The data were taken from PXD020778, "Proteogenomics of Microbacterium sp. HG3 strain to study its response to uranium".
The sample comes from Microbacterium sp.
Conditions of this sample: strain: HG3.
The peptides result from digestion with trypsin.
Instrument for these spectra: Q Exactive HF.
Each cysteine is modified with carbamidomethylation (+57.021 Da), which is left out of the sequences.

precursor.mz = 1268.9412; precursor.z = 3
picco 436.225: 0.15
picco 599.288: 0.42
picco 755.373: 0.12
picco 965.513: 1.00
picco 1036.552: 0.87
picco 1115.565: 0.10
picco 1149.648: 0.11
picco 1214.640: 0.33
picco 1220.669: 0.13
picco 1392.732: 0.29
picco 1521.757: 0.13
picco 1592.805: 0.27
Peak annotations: 436.23 -> y4, 599.29 -> y5 +Y, 755.37 -> y7 +GV, 965.51 -> y9 +PL, 1036.55 -> y10 +A, 1149.65 -> y11 +I, 1220.67 -> y12 +A, 1392.73 -> y14 +GD, 1521.76 -> y15 +E, 1592.81 -> y16 +A, 1115.57 -> b10, 1214.64 -> b11 +V
Proposed peptide: LTLVHVSSDYVFDGTNDDAYAEGDAIAPLGVYGMTK (confidence 0.90)
PTMs: none | Formula: C169H254N40O58S | Precursor mass error: +3.7 ppm | Bonds covered: 12 of 35 | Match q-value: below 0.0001 | Neutral mass: 3803.802 Da | Stretches of unproven order: L1-Y10, F12-Y20, G23-D24, P28-L29, G30-V31, G33-K36